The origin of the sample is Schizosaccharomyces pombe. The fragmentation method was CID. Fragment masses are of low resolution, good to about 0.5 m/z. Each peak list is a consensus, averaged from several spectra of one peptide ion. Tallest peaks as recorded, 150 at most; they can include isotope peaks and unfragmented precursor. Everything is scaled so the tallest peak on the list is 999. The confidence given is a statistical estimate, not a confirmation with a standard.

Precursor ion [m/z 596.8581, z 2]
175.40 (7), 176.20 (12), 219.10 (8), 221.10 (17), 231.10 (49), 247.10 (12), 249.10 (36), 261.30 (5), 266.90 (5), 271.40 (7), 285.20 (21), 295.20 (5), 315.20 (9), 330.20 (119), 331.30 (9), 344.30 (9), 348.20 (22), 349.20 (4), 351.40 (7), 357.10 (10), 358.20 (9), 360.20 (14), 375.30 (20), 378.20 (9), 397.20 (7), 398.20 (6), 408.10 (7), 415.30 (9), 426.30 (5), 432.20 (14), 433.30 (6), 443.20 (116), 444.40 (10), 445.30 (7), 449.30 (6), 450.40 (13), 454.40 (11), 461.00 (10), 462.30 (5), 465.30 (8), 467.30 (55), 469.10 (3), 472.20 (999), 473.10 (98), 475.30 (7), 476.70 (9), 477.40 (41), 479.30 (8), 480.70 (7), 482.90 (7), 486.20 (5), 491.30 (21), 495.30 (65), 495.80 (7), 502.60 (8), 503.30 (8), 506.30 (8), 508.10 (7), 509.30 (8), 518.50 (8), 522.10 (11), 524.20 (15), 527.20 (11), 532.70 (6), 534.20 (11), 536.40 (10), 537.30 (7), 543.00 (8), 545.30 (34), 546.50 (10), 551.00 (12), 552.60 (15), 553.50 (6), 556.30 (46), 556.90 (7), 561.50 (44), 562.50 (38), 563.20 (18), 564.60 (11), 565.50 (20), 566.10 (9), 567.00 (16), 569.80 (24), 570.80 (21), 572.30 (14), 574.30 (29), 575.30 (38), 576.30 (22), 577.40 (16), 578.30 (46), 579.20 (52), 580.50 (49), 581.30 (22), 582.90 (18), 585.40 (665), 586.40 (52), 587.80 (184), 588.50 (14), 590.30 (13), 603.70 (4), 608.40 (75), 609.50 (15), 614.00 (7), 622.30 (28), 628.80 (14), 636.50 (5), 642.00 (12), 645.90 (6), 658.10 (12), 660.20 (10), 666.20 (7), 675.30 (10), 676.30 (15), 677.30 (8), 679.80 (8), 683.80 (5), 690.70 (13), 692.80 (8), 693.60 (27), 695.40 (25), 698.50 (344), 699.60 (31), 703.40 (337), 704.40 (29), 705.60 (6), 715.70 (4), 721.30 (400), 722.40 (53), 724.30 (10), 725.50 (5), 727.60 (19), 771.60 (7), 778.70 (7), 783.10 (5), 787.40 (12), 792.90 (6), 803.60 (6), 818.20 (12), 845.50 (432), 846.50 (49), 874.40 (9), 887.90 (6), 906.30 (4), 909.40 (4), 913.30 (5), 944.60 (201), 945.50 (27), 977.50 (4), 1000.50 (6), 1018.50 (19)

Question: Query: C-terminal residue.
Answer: R, that is, arginine.

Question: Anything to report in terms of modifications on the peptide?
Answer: Nope.

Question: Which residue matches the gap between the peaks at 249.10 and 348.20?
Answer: Gap: 99.10 | Match: valine (V) | Residue mass: 99.07

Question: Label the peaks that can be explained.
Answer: y4 472.20 | y5 +I 585.40 | y6 +L 698.50 | y7 +F 845.50 | y8 +V 944.60 | b2 +FT 249.10 | b3 +V 348.20 | b4 +F 495.30 | b5 +L 608.40 | b6 +I 721.30 | b2-18 231.10 | b3-18 330.20 | b4-18 477.40 | b6-18 703.40 | a4 467.30 | precursor-18(2+) 587.80 | y4 iso1 473.10 | y5 iso1 586.40 | b5 iso1 609.50 | y6 iso1 699.60 | b6-18 iso1 704.40 | b6 iso1 722.40 | y7 iso1 846.50 | y8 iso1 945.50

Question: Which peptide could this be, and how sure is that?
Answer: FTVFLIPTVR
Conf.: confident

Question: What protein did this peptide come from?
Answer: U3 small nucleolar RNA-associated protein 22 (utp22, O94676), residues 239 to 248.

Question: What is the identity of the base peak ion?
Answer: The annotation at m/z 472.20 is y4, which stands for the last 4 residues (PTVR), charge 1+.

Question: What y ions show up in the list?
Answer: y4, y5, y6, y7 and y8.